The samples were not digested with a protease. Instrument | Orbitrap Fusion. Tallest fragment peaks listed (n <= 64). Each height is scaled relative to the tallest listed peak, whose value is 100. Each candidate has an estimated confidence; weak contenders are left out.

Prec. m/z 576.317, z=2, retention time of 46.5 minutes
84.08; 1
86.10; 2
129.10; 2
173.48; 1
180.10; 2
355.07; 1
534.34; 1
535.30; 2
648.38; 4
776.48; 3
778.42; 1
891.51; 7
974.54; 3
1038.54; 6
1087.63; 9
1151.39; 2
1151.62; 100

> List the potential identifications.
LM[+15.9949]DKNFVRI (99%)

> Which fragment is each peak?
84.08 -> imm K-NH3; 86.10 -> imm L/I; 534.34 -> y4; 648.38 -> y5; 776.48 -> y6; 891.51 -> y7; 974.54 -> y8-CH4SO; 1038.54 -> y8; 1151.62 -> precursor

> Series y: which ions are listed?
y4, y5, y6, y7 and y8.

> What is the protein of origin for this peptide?
Mediator of RNA polymerase II transcription subunit 13-like (MED13L, Q71F56), residues 134 to 142.

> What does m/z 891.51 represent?
The peak at m/z 891.51 is y7: the last 7 residues (DKNFVRI), charge 1+.